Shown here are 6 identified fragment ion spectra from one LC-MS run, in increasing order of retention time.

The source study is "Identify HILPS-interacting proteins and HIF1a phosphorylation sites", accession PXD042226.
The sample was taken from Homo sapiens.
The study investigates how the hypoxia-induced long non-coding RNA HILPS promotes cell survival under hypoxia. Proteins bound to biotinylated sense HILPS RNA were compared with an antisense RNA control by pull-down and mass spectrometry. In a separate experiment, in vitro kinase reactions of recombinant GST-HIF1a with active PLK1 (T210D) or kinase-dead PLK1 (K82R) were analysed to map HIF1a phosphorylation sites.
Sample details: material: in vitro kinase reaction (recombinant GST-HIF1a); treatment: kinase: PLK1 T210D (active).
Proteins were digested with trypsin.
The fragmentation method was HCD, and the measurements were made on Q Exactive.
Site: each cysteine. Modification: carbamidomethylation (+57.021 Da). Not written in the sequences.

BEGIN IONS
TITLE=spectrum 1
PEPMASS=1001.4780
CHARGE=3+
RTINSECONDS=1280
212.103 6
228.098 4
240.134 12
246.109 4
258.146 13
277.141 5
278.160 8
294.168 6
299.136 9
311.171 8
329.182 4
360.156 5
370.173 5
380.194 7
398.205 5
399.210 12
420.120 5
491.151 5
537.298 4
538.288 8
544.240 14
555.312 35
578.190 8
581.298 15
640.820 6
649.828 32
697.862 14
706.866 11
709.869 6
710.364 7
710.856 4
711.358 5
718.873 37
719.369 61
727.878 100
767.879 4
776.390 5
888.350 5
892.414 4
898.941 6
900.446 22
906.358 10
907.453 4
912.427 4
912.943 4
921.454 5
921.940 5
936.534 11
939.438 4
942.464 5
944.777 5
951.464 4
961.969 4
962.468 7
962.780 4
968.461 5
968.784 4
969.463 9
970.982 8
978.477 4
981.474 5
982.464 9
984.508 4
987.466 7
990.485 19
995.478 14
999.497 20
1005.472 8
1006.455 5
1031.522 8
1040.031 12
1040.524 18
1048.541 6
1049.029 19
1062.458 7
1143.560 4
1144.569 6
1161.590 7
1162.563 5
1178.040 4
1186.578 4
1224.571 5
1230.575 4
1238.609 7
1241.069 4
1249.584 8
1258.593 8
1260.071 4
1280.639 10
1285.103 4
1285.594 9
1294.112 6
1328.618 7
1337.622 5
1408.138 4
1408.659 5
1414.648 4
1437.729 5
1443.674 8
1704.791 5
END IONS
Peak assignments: 555.312: y4 | 278.160: y4(2+) | 1161.590: y10 | 581.298: y10(2+) | 727.878: y12(2+) +HR | 907.453: y15(2+) +PFN(deam) | 999.497: y17(2+) +PS | 1049.029: y18(2+) +V | 1258.593: y22(2+) | 1294.112: y23(2+) +A | 1337.622: y24(2+) +S | 944.777: y26(3+) +SA | 258.146: b3 +VAS | 329.182: b4 +A | 906.358: b10 | 1414.648: b27(2+) | 537.298: y4-H2O | 538.288: y4-NH3 | 990.485: y8-NH3 | 1144.569: y10-NH3 | 1437.729: y12-NH3 | 718.873: y12-H2O(2+) | 719.369: y12-NH3(2+) | 776.390: y13-H2O(2+) | 898.941: y15-NH3(2+) | 942.464: y16-NH3(2+) | 1040.031: y18-H2O(2+) | 1040.524: y18-NH3(2+) | 1178.040: y20-NH3(2+) | 1249.584: y22-H2O(2+) | 1285.103: y23-H2O(2+) | 1285.594: y23-NH3(2+) | 1328.618: y24-H2O(2+) | 1408.138: y26-NH3(2+) | 1443.674: y27-NH3(2+) | 240.134: b3-H2O | 311.171: b4-H2O | 398.205: b5-H2O | 888.350: b10-H2O | 995.478: precursor-H2O(3+) | 228.098: internal SAS-H2O | 246.109: internal SAS | 294.168: internal HR | 360.156: internal PFN(deam) | 420.120: internal GSCD | 544.240: internal PSPFN(deam)
Proposed peptides: {"VASASAGSCDVPSPFN(deam)HRPGSHLDSHRR": 0.90}
Calculated mass: 3001.3961 Da
Mass error: +5.3 ppm
Protein match: Drebrin (DBN1, Q16643)
Residues: 300-327
Taxon: Homo sapiens

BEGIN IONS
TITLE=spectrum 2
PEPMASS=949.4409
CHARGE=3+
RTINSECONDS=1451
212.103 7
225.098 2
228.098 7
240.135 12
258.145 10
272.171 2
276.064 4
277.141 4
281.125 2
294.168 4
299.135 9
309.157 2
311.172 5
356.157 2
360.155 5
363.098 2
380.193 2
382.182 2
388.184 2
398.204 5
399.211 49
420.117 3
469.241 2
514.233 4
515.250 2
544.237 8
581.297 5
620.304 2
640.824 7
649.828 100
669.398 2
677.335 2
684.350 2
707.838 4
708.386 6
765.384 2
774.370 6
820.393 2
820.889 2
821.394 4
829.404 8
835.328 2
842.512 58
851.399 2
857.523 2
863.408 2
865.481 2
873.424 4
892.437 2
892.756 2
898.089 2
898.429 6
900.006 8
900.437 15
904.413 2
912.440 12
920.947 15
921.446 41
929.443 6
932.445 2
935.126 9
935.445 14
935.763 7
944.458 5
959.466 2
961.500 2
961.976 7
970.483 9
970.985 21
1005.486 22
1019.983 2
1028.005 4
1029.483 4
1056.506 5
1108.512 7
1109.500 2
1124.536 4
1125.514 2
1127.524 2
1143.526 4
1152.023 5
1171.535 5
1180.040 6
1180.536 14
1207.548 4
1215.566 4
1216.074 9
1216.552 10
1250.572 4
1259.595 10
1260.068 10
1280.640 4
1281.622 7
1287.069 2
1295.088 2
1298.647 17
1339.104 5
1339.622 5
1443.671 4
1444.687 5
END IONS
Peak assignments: 399.211: y3 +SHR | 514.233: y4 +D | 1005.486: y9 | 581.297: y10(2+) +R | 1298.647: y11 +H | 649.828: y11(2+) | 829.404: y14(2+) +PFN(deam) | 921.446: y16(2+) +PS | 970.985: y17(2+) +V | 1108.512: y19(2+) +CD | 1152.023: y20(2+) +S | 1180.536: y21(2+) +G | 1295.088: y24(2+) +ASA | 258.145: b3 +VAS | 294.168: y2-H2O | 382.182: y3-NH3 | 1280.640: y11-H2O | 1281.622: y11-NH3 | 640.824: y11-H2O(2+) | 820.393: y14-H2O(2+) | 820.889: y14-NH3(2+) | 912.440: y16-H2O(2+) | 961.976: y17-H2O(2+) | 1019.983: y18-NH3(2+) | 1143.526: y20-NH3(2+) | 1171.535: y21-H2O(2+) | 1207.548: y22-NH3(2+) | 1250.572: y23-H2O(2+) | 240.135: b3-H2O | 311.172: b4-H2O | 398.204: b5-H2O | 469.241: b6-H2O | 1215.566: b24-H2O(2+) | 225.098: internal SH | 276.064: internal CD | 360.155: internal PFN(deam) | 363.098: internal SCD | 420.117: internal GSCD | 1216.074: b24-H2O(2+) isotope
Proposed peptides: {"VASASAGSCDVPSPFN(deam)HRPGSHLDSHR": 0.99}
Calculated mass: 2845.2950 Da
Mass error: +2.0 ppm
Protein match: Drebrin (DBN1, Q16643)
Residues: 300-326
Taxon: Homo sapiens

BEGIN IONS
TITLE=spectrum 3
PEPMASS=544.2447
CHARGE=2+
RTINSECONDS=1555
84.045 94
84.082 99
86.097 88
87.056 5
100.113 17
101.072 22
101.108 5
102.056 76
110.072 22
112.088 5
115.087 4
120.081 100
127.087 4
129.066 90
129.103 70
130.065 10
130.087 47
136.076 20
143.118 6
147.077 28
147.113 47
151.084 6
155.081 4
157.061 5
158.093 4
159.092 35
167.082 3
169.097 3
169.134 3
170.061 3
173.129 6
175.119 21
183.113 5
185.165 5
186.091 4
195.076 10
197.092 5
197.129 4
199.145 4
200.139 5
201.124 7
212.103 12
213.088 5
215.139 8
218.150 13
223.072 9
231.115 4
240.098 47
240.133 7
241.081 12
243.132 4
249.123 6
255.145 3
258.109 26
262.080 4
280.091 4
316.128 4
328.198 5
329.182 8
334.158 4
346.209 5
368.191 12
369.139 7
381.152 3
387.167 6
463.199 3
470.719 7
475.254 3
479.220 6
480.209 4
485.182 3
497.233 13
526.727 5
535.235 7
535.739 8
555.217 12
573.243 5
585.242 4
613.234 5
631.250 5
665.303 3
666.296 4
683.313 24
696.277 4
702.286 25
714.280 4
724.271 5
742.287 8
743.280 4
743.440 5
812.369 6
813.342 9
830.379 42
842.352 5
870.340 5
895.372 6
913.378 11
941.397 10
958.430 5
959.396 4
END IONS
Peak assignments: 147.113: y1 +K | 218.150: y2 +A | 346.209: y3 +Q | 497.233: y4 +E(na) | 249.123: y4(2+) | 683.313: y5 +W | 830.379: y6 +F | 258.109: b2 +EQ | 742.287: b5 +FWE(na) | 870.340: b6 +Q | 129.103: y1-H2O | 130.087: y1-NH3 | 200.139: y2-H2O | 201.124: y2-NH3 | 328.198: y3-H2O | 329.182: y3-NH3 | 479.220: y4-H2O | 480.209: y4-NH3 | 665.303: y5-H2O | 812.369: y6-H2O | 470.719: y7-H2O(2+) | 240.098: b2-H2O | 241.081: b2-NH3 | 387.167: b3-H2O | 573.243: b4-H2O | 724.271: b5-H2O | 102.056: a1 | 535.235: precursor-H2O(2+) | 262.080: internal E(na)Q-H2O | 280.091: internal E(na)Q | 334.158: internal FW | 485.182: internal FWE(na) | 84.045: Imm-E-H2O | 84.082: Imm-K-NH3 | 101.072: Imm-Q | 101.108: Imm-K | 120.081: Imm-F | 159.092: Imm-W | 535.739: precursor-H2O(2+) isotope
Proposed peptides: {"EQFWEQAK with a sodium ion in place of a proton (+21.982 Da) (unlocalised)": 0.90}
Protein match: Drebrin (DBN1, Q16643)
Residues: 178-185
Taxon: Homo sapiens

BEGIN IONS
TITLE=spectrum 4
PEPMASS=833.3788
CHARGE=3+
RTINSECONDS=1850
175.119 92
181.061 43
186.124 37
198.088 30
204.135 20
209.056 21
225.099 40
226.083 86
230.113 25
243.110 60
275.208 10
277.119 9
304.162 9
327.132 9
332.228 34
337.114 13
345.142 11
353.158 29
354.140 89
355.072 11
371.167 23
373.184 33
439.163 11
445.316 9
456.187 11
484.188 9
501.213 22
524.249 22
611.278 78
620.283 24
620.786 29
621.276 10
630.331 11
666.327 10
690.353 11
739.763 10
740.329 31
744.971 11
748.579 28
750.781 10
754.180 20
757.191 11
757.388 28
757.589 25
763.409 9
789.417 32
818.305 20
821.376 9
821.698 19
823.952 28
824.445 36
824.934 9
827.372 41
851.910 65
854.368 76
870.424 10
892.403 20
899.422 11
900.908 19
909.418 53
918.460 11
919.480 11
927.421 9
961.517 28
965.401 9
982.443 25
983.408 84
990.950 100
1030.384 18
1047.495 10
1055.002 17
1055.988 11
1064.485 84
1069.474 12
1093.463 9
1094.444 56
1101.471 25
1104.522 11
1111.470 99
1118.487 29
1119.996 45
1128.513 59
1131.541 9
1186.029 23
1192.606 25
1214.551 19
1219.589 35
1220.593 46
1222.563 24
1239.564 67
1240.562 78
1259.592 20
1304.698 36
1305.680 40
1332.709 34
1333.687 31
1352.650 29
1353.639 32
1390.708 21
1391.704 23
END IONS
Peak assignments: 175.119: y1 +R | 304.162: y2 +E | 524.249: y4 +GY | 611.278: y5 +S | 740.329: y6 +E | 854.368: y7 +N | 983.408: y8 +E | 1111.470: y9 +Q | 1239.564: y10 +K | 620.283: y10(2+) | 1352.650: y11 +I | 909.418: y15(2+) | 990.950: y16(2+) +Y | 1064.485: y17(2+) +F | 1128.513: y18(2+) +Q | 243.110: b2 +QN | 371.167: b3 +Q | 818.305: b6 +FYD(na) | 965.401: y8-H2O | 1093.463: y9-H2O | 1094.444: y9-NH3 | 900.908: y15-NH3(2+) | 982.443: y16-NH3(2+) | 1119.996: y18-NH3(2+) | 225.099: b2-H2O | 226.083: b2-NH3 | 353.158: b3-H2O | 354.140: b3-NH3 | 501.213: b4-NH3 | 1030.384: b8-NH3 | 827.372: precursor-H2O(3+) | 230.113: internal TQ | 620.786: y10(2+) isotope | 1240.562: y10 isotope
Proposed peptides: {"QNQFYDTQVIKQENESGYER + a sodium ion in place of a proton (+21.982 Da) (site open)": 0.90}
Protein match: Heterogeneous nuclear ribonucleoprotein U-like protein 1 (HNRNPUL1, Q9BUJ2)
Residues: 107-126
Taxon: Homo sapiens

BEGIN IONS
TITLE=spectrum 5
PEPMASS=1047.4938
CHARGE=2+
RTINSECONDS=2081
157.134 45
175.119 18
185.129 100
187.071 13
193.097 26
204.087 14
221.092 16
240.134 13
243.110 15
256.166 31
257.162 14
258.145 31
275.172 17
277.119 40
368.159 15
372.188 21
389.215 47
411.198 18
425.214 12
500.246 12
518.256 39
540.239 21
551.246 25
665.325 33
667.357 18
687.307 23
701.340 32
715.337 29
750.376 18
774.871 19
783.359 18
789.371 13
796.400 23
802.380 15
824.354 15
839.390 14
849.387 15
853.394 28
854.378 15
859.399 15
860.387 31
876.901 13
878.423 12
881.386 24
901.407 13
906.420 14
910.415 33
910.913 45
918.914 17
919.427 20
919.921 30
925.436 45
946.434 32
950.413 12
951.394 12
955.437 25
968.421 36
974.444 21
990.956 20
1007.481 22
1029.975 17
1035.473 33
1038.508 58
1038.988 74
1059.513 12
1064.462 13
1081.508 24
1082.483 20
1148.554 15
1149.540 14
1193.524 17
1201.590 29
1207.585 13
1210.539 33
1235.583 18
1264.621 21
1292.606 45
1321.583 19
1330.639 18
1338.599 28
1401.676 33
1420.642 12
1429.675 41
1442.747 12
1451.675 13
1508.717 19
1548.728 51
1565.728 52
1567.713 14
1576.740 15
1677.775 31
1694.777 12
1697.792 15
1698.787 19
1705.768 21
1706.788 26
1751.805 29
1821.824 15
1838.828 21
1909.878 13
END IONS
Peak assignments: 275.172: y2 +QK | 389.215: y3 +N | 518.256: y4 +E | 665.325: y5 +F | 802.380: y6 +H | 859.399: y7 +G | 946.434: y8 +S | 1059.513: y9 +L | 1210.539: y10 +E(na) | 1338.599: y11 +Q | 1451.675: y12 +L | 1508.717: y13 +G | 1565.728: y14 +G | 783.359: y14(2+) | 1694.777: y15 +E | 1751.805: y16 +G | 1838.828: y17 +S | 919.921: y17(2+) | 1909.878: y18 +A | 955.437: y18(2+) | 990.956: y19(2+) +A | 185.129: b2 +LA | 256.166: b3 +A | 1035.473: b11 | 1148.554: b12 +L | 1235.583: b13 +S | 1292.606: b14 +G | 1429.675: b15 +H | 715.337: b15(2+) | 1576.740: b16 +F | 1705.768: b17 +E | 853.394: b17(2+) | 910.415: b18(2+) +N | 974.444: b19(2+) +Q | 257.162: y2-H2O | 258.145: y2-NH3 | 372.188: y3-NH3 | 500.246: y4-H2O | 1193.524: y10-NH3 | 1321.583: y11-NH3 | 1548.728: y14-NH3 | 1677.775: y15-NH3 | 839.390: y15-NH3(2+) | 1821.824: y17-NH3 | 910.913: y17-H2O(2+) | 901.407: b18-H2O(2+) | 157.134: a2 | 1007.481: a11 | 1207.585: a13 | 1264.621: a14 | 1401.676: a15 | 1038.508: precursor-H2O(2+) | 1038.988: precursor-NH3(2+) | 187.071: internal GE | 243.110: internal NQ | 277.119: internal FE
Proposed peptides: {"LAASGEGGLQELSGHFENQK and a sodium ion in place of a proton (+21.982 Da), position not fixed by the fragments": 0.90}
Protein match: Drebrin (DBN1, Q16643)
Residues: 43-62
Taxon: Homo sapiens

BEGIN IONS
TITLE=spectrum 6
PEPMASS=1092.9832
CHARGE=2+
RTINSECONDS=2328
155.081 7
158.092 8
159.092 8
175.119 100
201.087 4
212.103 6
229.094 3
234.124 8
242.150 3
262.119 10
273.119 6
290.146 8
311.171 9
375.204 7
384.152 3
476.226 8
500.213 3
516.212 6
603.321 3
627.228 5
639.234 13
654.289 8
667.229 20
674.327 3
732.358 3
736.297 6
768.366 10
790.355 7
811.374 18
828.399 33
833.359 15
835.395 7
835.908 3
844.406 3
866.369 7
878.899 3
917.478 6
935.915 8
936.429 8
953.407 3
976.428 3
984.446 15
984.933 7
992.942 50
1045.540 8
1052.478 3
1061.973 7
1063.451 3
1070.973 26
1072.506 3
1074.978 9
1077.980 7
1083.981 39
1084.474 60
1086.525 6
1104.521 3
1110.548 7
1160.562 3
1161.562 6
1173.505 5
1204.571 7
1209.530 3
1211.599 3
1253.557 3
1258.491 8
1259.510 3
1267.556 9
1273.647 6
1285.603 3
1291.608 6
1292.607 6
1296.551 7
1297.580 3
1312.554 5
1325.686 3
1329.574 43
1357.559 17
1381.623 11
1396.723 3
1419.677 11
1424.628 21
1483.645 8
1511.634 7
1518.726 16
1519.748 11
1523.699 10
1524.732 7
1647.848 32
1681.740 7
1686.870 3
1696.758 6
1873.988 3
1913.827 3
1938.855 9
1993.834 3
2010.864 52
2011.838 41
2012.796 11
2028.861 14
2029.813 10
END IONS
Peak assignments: 175.119: y1 +R | 290.146: y2 +D | 476.226: y3 +W | 674.327: y5 +PT | 828.399: y7 +PG | 1204.571: y11 | 1291.608: y12 +S | 1419.677: y14 +GA | 1518.726: y15 +V | 835.395: y16(2+) +E(na) | 878.899: y17(2+) +S | 935.915: y18(2+) +N | 992.942: y19(2+) +N | 201.087: b2 +AE | 516.212: b5 +NNS | 667.229: b6 +E(na) | 1258.491: b13 | 1357.559: b14 +V | 1511.634: b16 +PG | 2010.864: b20 | 158.092: y1-NH3 | 273.119: y2-NH3 | 811.374: y7-NH3 | 1993.834: b20-NH3 | 639.234: a6 | 1329.574: a14 | 1483.645: a16 | 1083.981: precursor-H2O(2+) | 1084.474: precursor-NH3(2+) | 155.081: internal PG | 229.094: internal NN | 311.171: internal GVPG | 500.213: internal PTWD | 654.289: internal PGPTWD | 159.092: Imm-W | 1292.607: y12 isotope
Proposed peptides: {"AENNSEVGASGYGVPGPTWDR with a sodium ion in place of a proton (+21.982 Da) (unlocalised)": 0.90}
Protein match: ATP-dependent RNA helicase A (DHX9, Q08211)
Residues: 121-141
Taxon: Homo sapiens